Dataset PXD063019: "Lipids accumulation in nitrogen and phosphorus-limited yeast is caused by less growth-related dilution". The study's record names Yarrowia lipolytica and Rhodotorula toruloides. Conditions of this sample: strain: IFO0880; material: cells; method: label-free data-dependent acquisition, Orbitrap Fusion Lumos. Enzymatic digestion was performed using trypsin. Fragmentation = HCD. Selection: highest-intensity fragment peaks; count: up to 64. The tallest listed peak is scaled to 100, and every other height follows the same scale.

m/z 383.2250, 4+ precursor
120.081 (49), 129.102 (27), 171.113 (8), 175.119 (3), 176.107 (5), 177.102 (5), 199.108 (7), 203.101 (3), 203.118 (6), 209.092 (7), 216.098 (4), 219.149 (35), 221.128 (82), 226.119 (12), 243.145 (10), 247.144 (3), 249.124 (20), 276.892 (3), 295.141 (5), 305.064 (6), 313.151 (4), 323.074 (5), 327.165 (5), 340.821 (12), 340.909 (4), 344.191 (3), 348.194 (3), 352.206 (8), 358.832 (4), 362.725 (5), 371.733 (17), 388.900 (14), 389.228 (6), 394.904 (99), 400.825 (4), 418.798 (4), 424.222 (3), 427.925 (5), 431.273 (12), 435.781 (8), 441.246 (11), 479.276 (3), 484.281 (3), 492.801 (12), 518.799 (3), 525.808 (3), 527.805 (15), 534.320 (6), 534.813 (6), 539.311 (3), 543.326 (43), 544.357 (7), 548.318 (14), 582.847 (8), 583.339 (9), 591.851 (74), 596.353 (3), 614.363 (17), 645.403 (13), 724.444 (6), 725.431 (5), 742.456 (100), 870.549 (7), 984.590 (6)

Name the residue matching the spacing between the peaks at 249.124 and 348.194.
Delta = 99.070; match: valine (V) (residue mass 99.068).

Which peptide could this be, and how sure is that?
TFVPTNKPTIQRK, 99%

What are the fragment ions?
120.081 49 imm. F
129.102 27 y1-H2O
171.113 8 internal PT-CO
175.119 3 ?
176.107 5 ?
177.102 5 ?
199.108 7 internal PT
203.101 3 ?
203.118 6 ?
209.092 7 ?
216.098 4 internal TN
219.149 35 internal FV-CO
221.128 82 a2
226.119 12 ?
243.145 10 internal NK
247.144 3 internal FV
249.124 20 b2
276.892 3 ?
295.141 5 internal PTN-H2O
305.064 6 ?
313.151 4 internal PTN
323.074 5 ?
327.165 5 ?
340.821 12 ?
340.909 4 ?
344.191 3 internal TNK
348.194 3 b3
352.206 8 ?
358.832 4 ?
362.725 5 y6-H2O++
371.733 17 y6++
388.900 14 ?
389.228 6 ?
394.904 99 y10+++
400.825 4 ?
418.798 4 ?
424.222 3 ?
427.925 5 y11+++
431.273 12 y3
435.781 8 y7++
441.246 11 internal PTNK
479.276 3 ?
484.281 3 ?
492.801 12 y8++
518.799 3 ?
525.808 3 ?
527.805 15 ?
534.320 6 y9-H2O++
534.813 6 y9-NH3++
539.311 3 ?
543.326 43 y9++
544.357 7 y4
548.318 14 ?
582.847 8 y10-H2O++
583.339 9 y10-NH3++
591.851 74 y10++
596.353 3 internal PTIQR
614.363 17 ?
645.403 13 y5
724.444 6 y6-H2O
725.431 5 y6-NH3
742.456 100 y6
870.549 7 y7
984.590 6 y8

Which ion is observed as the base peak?
m/z 742.456 is identified as y6, representing the last 6 residues (PTIQRK), charge 1+.

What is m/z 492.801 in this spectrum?
You are looking at y8++ at m/z 492.801, which corresponds to the last 8 residues (NKPTIQRK), charge 2+.

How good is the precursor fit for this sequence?
The computed m/z is 383.2254; the error is therefore -1.1 ppm.

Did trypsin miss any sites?
No cut occurred after R12, so the count is 1.